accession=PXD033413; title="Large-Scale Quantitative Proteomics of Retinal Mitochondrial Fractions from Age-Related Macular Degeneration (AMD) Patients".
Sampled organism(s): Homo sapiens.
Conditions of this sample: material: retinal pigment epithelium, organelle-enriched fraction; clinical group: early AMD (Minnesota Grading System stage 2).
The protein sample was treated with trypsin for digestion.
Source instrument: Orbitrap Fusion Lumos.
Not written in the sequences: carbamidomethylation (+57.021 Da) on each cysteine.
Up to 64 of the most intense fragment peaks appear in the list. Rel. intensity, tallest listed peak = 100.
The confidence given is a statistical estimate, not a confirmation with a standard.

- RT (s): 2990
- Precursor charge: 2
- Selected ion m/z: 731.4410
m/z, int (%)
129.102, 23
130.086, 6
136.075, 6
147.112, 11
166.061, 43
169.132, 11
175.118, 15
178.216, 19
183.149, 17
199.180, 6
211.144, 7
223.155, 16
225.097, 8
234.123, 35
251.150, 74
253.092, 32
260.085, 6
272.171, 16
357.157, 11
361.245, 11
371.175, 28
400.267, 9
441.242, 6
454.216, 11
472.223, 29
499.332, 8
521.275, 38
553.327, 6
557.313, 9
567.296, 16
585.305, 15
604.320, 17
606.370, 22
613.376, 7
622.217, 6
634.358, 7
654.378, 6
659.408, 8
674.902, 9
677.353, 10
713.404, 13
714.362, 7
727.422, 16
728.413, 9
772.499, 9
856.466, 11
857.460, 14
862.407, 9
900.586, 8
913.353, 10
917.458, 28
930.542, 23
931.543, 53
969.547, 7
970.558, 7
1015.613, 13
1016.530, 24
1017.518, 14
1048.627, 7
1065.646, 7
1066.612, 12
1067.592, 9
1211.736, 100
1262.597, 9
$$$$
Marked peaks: 129.102 [y1-H2O], 130.086 [y1-NH3], 147.112 [y1], 223.155 [a2], 251.150 [b2], 606.370 [y11++], 654.378 [internal PVDKLT], 659.408 [y6], 674.902 [y12++], 900.586 [y8], 1015.613 [y9], 1211.736 [y11]
Candidate sequences:
- IHPVDKLTIQGLK (prob. 0.99)
Formula: C67H116N18O18
Calculated monoisotopic mass: 1460.8715 Da
Explained intensity: 28%
Backbone bonds with an ion: 6 of 12
Protein: Aconitate hydratase, mitochondrial (ACO2, Q99798)
Organism: Homo sapiens
Observed mass: 1460.867 Da